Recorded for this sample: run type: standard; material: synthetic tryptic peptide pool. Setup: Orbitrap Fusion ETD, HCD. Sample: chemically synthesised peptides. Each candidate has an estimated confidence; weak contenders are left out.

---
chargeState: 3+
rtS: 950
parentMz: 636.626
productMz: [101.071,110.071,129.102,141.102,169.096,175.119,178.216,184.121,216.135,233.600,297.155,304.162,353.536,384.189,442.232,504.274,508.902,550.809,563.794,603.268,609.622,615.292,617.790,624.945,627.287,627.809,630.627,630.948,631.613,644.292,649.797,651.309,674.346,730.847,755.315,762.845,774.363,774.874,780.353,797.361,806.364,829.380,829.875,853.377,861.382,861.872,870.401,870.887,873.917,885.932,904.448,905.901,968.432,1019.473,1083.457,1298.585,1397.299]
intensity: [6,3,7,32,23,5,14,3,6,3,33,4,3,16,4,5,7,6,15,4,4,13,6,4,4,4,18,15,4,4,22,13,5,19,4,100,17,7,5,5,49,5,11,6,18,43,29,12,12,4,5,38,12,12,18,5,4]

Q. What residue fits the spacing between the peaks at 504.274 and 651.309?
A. Observed difference: 147.035. Matching residue: methionine (M) with oxidation. Residue mass: 147.035.

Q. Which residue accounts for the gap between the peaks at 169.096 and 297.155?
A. Measured gap 128.059 versus residue mass 128.059: a match to glutamine (Q).

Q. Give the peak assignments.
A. immonium Q 101.071, a2 141.102, b2 169.096, y1 175.119, int SK 216.135, b3 297.155, y2 304.162, b4 384.189, int PESK 442.232, y4 504.274, precursor-CH4SO 3+ 615.292, y11-CH4SO 2+ 617.790, precursor-H2O 3+ 630.627, precursor-NH3 3+ 630.948, int PESKDS 644.292, y11 2+ 649.797, y5 651.309, y13-CH4SO 2+ 730.847, y13 2+ 762.845, y14-CH4SO 2+ 774.363, y14-CH4SO 2+ M+1 774.874, y6 780.353, y14-H2O 2+ 797.361, y14 2+ 806.364, y15-H2O 2+ 861.382, y15-NH3 2+ 861.872, y16-CH4SO 2+ 873.917, y16 2+ 905.901, y8 968.432, y9-CH4SO 1019.473, y9 1083.457, y11 1298.585

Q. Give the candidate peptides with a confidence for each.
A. PAQSPESKDSTEM[+15.9949]SLER - 0.99

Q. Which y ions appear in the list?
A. y1, y2, y4, y5, y6, y8, y9, y11, y13, y14 and y16.

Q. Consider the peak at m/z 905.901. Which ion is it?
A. m/z 905.901 is due to y16 2+, that is, the last 16 residues (AQSPESKDSTEMSLER), charge 2+.